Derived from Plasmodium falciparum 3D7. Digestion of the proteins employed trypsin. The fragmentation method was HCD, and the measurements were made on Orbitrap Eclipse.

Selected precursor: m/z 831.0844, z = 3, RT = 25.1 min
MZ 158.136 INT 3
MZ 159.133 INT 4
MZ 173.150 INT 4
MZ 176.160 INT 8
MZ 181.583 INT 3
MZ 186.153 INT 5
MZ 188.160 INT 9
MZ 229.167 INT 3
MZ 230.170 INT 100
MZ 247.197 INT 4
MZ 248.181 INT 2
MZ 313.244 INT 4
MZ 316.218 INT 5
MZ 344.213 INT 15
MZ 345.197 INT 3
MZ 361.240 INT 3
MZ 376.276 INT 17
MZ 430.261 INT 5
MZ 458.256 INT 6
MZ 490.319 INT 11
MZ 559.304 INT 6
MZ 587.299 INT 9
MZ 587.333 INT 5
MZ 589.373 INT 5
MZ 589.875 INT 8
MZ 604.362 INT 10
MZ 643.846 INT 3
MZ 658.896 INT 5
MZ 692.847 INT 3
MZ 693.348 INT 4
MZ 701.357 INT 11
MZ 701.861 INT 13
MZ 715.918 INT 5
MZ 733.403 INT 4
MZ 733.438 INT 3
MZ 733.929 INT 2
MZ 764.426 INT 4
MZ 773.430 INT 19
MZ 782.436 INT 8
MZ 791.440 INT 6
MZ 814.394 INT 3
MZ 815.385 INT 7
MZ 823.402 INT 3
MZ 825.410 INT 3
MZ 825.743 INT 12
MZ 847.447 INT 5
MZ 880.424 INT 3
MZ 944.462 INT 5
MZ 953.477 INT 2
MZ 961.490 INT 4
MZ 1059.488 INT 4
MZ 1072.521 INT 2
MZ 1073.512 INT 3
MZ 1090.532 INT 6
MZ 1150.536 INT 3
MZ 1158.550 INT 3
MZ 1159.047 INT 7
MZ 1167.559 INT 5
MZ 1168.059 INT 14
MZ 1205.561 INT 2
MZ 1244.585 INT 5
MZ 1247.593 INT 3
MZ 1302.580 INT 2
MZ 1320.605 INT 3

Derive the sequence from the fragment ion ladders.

The neutral mass is 2490.231 Da for the 3+ precursor at m/z 831.0844.

The y ladder begins at 19.018 (water plus a proton) and is read from the C-terminus:
y1 376.276: +357.258 = K(+229.16)
y2 490.319: +114.043 = N
y3 604.362: +114.043 = N
y4 733.403: +129.041 = E
y5 847.447: +114.044 = N
y6 961.490: +114.043 = N
y7 1090.532: +129.042 = E
y8 1205.561: +115.029 = D
Step from the last y ion to MH+: 1285.68 = an unresolved gap

b ladder from the N-terminus, baseline proton = 1.007:
b1 344.213: +343.206 = N with the terminal +229.16
b2 458.256: +114.043 = N
b3 587.299: +129.043 = E
b5 815.385: +228.086 = a gap (could be M + P, or N + N, in either order)

The complement of y 1205.561 lies 471.30 from b 815.385: a gap (could be K(+229.16) + N, in either order)

From these steps alone: [TMT6plex]-NNE[228.086][471.30]DENNENNK[TMT6plex].

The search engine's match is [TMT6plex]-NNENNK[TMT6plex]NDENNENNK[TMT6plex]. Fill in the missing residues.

Gap 228.086 -> NN (228.086)
Gap 471.30 -> K[TMT6plex]N (471.301)
Whole peptide: calculated 2490.230 Da, measured 2490.231.

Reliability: firm
Fragment ions:
230.170	intact tag
376.276	y1
344.213	b1
701.861	b8++ iso1
490.319	y2
701.357	b8++
604.362	y3
587.299	b3
815.385	b5
458.256	b2
559.304	a3
1090.532	y7
316.218	a1
847.447	y5
430.261	a2
587.333	y3-NH3
961.490	y6
733.403	y4
825.410	parent-NH3+++
1073.512	y7-NH3
814.394	b10-NH3++
643.846	b7++
692.847	b8-NH3++
1302.580	y9-NH3
1205.561	y8
1072.521	y7-H2O